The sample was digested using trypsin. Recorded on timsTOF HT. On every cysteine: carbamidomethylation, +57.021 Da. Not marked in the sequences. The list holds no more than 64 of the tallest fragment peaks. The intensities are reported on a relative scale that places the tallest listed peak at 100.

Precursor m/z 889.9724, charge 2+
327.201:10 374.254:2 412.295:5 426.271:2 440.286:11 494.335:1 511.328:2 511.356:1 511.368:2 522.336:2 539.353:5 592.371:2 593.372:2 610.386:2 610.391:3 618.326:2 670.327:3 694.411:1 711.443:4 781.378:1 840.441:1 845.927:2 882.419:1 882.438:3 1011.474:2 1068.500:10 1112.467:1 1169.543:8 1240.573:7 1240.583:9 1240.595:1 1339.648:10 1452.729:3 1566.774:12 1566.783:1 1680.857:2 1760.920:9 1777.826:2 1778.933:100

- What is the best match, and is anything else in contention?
  VLNIVATGETYEDARK (0.99)

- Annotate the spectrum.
  b3 327.201; y3 374.254; a4 412.295; b4 440.286; a5 511.356; b5-17 522.336; b5 539.353; b6-18 592.371; b6-17 593.372; b6 610.391; y5 618.326; y12^2+ 670.327; b7-17 694.411; b7 711.443; y6 781.378; y15^2+ 840.441; y7 882.438; y8 1011.474; y9 1068.500; y10 1169.543; y11 1240.583; y12 1339.648; y13 1452.729; y14 1566.774; prec 1778.933

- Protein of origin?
  Phosphoribosylamine--glycine ligase (purD, A0A3M7LCL0), residues 374 to 389.

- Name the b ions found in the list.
  b3, b4, b5, b6 and b7.

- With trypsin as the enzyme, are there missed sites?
  Missed after R15; count 1.

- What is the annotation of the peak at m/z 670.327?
  The identity of the m/z 670.327 peak is y12^2+: the last 12 residues (VATGETYEDARK), charge 2+.